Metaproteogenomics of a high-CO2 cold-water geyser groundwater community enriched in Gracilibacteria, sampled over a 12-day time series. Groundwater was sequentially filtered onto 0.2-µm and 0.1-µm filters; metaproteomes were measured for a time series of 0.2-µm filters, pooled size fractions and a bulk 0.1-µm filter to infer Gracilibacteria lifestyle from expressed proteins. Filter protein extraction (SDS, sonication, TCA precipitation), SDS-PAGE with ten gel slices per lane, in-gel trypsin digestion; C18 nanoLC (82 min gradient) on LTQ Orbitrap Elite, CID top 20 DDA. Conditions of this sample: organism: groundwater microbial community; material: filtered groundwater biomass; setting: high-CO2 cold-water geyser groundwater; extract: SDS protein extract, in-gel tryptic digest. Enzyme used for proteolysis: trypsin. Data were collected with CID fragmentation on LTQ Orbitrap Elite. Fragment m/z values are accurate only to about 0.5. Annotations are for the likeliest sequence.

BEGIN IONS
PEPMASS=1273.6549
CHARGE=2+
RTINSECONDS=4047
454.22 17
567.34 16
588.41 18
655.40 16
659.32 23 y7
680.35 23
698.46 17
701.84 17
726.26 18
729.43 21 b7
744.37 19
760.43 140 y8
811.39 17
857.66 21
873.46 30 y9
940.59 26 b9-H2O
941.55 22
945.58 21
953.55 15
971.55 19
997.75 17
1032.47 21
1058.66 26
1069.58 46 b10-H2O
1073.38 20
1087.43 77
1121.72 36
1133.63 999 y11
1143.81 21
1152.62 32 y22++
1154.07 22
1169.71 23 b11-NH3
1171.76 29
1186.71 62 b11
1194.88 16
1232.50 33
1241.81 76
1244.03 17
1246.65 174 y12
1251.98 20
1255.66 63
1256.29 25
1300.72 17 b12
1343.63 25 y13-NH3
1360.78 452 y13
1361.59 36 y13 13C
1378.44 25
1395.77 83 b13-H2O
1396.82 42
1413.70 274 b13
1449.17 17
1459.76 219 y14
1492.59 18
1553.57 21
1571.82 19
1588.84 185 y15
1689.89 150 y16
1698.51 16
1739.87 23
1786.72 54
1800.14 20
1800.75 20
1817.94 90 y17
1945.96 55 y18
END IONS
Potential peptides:
1. IELSSAQQTEVNLPYITADATGPK, near certain, 99%
Modifications: none
Formula: C111H180N28O40
Matched intensity: 75%
Residues whose order the peaks leave open: I1-E2, L3-A6, P14-Y15, A18-K24